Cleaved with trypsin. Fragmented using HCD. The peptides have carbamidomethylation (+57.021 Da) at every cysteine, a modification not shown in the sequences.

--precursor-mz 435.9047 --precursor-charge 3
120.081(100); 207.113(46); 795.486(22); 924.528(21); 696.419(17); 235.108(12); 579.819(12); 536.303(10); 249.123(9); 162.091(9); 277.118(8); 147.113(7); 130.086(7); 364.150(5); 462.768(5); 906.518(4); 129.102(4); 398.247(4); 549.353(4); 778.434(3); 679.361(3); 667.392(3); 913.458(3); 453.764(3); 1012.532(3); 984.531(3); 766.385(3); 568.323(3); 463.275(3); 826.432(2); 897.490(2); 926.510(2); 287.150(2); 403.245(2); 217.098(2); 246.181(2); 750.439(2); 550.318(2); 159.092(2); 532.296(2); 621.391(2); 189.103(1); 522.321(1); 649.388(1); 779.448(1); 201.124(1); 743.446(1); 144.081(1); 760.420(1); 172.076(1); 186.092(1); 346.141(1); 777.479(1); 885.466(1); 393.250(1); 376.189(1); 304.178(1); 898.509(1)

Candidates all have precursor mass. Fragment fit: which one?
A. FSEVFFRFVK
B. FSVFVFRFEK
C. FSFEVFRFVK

Candidate C: FSFEVFRFVK. A count of matched b and y ions gives 10 for A, 4 for B and 13 for C.

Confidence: 99%
Labelled peaks: 147.113 -> y1, 246.181 -> y2, 393.250 -> y3, 549.353 -> y4, 696.419 -> y5, 795.486 -> y6, 398.247 -> y6^2, 924.528 -> y7, 462.768 -> y7^2, 536.303 -> y8^2, 579.819 -> y9^2, 235.108 -> b2, 913.458 -> b7, 129.102 -> y1-18, 130.086 -> y1-17, 906.518 -> y7-18, 453.764 -> y7-18^2, 217.098 -> b2-18, 207.113 -> a2, 885.466 -> a7, 249.123 -> int(FE-28), 277.118 -> int(FE), 304.178 -> int(FR), 346.141 -> int(SFE-18), 364.150 -> int(SFE), 376.189 -> int(FEV), 403.245 -> int(VFR), 550.318 -> int(VFRF), 120.081 -> immonium F